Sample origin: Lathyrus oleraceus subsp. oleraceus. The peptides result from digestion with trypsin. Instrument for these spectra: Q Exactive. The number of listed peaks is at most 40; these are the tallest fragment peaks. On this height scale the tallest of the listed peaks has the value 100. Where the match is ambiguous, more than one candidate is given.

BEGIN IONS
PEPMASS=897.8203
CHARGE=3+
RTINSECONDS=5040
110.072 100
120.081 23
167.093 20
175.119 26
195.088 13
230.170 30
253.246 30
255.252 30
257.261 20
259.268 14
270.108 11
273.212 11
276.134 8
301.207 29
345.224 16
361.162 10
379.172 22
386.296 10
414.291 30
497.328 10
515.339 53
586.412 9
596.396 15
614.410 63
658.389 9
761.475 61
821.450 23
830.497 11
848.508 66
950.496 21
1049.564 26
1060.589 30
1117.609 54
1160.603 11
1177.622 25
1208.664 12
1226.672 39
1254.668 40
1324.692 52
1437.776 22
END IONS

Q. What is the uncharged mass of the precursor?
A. That works out to 2690.439 Da: (m/z − 1.00728) × 3.

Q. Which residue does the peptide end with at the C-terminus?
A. Arginine (R).

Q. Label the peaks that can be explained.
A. 175.12 [y1], 345.22 [y3], 658.39 [y6], 821.45 [y7], 950.50 [y8], 1049.56 [y9], 1177.62 [y10], 1324.69 [y11], 1437.78 [y12], 301.21 [b1], 414.29 [b2], 515.34 [b3], 614.41 [b4], 761.48 [b5], 848.51 [b6], 1060.59 [b8], 1117.61 [b9], 1254.67 [b10], 1160.60 [y10-NH3], 497.33 [b3-H2O], 596.40 [b4-H2O], 830.50 [b6-H2O], 273.21 [a1], 386.30 [a2], 586.41 [a4], 1226.67 [a10], 167.09 [int GH-CO], 195.09 [int GH], 270.11 [int PDG], 276.13 [int FQ], 110.07 [imm. H], 120.08 [imm. F], 230.17 [whole tag]

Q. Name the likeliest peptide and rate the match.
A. [TMT6plex]-AITVFSPDGHLFQVEYALEAVR (very strong, 99%)

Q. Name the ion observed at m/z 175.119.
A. m/z 175.119 corresponds to y1, i.e. the last residue (R), charge 1+.

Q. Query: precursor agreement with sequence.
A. Using the theoretical m/z of 897.8163, one obtains an error of +4.4 ppm.

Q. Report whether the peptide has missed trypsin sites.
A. Missed sites: 0.